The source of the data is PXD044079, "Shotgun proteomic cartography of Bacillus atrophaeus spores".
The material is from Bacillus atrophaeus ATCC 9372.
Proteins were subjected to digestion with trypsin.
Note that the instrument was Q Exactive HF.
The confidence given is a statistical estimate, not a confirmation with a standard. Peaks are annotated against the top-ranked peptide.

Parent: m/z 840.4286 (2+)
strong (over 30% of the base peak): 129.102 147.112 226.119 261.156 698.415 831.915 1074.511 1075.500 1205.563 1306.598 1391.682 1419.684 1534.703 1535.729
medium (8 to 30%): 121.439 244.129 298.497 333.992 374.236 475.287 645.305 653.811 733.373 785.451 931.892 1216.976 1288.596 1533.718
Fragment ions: y1+ +K 147.112; y2+ +N 261.156; y3+ +I 374.236; y4+ +T 475.287; y12++ 733.373; b6+ 698.415; b7+ +S 785.451; b9+ +C[+57.0215]E 1074.511; b10+ +M 1205.563; b11+ +T 1306.598; b11++ 653.811; b12+ +I 1419.684; b13+ +N 1533.718; y1-H2O+ 129.102; y2-NH3+ 244.129; b11-H2O+ 1288.596; b11-NH3++ 645.305; precursor-NH3++ 831.915
Match: VDRLTLSC[+57.0215]EMTINK - 0.99
Mods: carbamidomethylation on C8
Molecular formula: C69H122N20O24S2
Calculated monoisotopic mass: 1678.8382 Da
Precursor error: +2.6 ppm
Share of listed intensity explained: 72%
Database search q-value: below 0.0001
Species: Bacillus atrophaeus
Measured neutral mass: 1678.843 Da
Order not fixed by the main ion series: V1-D2, R3-L6, C8-E9